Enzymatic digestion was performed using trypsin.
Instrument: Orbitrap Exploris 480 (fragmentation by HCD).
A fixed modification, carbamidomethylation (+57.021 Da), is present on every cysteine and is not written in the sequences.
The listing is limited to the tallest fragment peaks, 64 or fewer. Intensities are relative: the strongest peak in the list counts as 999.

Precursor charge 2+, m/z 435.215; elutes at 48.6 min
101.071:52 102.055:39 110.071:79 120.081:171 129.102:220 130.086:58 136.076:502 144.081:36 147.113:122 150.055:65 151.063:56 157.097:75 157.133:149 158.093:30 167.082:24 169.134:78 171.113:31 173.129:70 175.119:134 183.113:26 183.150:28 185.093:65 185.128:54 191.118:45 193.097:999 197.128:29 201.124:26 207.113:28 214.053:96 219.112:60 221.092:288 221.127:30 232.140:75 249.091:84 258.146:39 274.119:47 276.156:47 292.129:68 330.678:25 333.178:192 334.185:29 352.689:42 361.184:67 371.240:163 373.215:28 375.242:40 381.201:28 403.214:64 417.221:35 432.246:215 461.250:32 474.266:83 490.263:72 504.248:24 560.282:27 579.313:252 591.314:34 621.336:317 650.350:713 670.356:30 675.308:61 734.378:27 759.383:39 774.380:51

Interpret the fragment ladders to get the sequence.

The precursor m/z of 435.215 at charge 2+ translates to a neutral mass of 868.415 Da.

The y ions, taken from the C-terminus, build up from water plus a proton (19.018):
y1 175.119: +156.101 = R
y2 232.140: +57.021 = G
y3 361.184: +129.044 = E
y4 474.266: +113.082 = L/I
y5 621.336: +147.070 = F
Interval from the last y ion to the full peptide (MH+): 248.09 = maybe M(+15.99) + T; order not shown

Combined: {248.09}FLEGR. These steps give only the mass of each gap. Read L as L or I.

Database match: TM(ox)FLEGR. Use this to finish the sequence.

TM(ox) weighs 248.083, for the gap of 248.09.
Whole peptide: calculated 868.411 Da, measured 868.415.

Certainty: very strong
Peak labels: 175.119 y1 | 232.140 y2 | 361.184 y3 | 474.266 y4 | 621.336 y5 | 249.091 b2 | 158.093 y1-NH3 | 185.093 b2-CH4SO | 221.092 a2 | 403.214 precursor-CH4SO(2+) | 102.055 immonium E | 120.081 immonium F
Likely also present: GYAFVGEK [z=2] - 147.113 y1 | 276.156 y2 | 292.129 b3 | 333.178 y3 | 432.246 y4 | 579.313 y5 | 650.350 y6